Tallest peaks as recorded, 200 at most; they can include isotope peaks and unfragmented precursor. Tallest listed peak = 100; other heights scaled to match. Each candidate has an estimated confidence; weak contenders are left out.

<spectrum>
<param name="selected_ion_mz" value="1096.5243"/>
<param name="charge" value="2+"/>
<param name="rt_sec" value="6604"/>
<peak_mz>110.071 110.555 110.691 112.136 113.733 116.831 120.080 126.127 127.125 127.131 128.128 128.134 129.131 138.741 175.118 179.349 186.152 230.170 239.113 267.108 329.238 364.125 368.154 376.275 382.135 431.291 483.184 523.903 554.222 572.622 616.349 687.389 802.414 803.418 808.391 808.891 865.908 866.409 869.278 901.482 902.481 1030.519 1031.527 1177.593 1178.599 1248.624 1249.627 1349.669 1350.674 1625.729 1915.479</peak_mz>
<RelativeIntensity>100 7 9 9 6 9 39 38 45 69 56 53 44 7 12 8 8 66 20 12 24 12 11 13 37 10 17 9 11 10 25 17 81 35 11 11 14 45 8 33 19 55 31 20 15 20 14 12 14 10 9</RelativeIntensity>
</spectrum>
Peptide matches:
- [+229.1629]-VTGEADVEFATHEDAVAAM (secure, 99%)
Calculated mass: 2191.0306 Da
Precursor error: +1.6 ppm
Bond coverage: 11 of 18
Measured neutral mass: 2191.034 Da
Ions assigned:
mz,ion
329.238,b1
616.349,b4
687.389,b5
802.414,b6
901.482,b7
1030.519,b8
1177.593,b9
1248.624,b10
1349.669,b11
808.391,b13²⁺
865.908,b14²⁺
239.113,int. TH
267.108,int. HE
364.125,int. HED-H2O
368.154,int. THE
382.135,int. HED
483.184,int. THED
110.071,immonium H
120.080,immonium F
230.170,cleaved tag
126.127,reporter ion
127.125,reporter ion
127.131,reporter ion
128.128,reporter ion
128.134,reporter ion
129.131,reporter ion
803.418,b6 M+1
808.891,b13²⁺ M+1
902.481,b7 M+1
1031.527,b8 M+1
1178.599,b9 M+1
1249.627,b10 M+1
1350.674,b11 M+1

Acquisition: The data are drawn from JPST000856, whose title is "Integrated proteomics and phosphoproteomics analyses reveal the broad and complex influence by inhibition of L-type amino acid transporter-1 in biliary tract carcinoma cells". Organism: Homo sapiens. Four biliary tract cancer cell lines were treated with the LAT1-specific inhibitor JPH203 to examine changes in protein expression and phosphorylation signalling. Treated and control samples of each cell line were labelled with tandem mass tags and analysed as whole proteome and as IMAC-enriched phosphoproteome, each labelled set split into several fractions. Conditions of this sample: strain: HuCCT1; material: biliary tract cancer cells; extract: whole proteome. Digestion was done with trypsin. Instrument for these spectra: Q Exactive.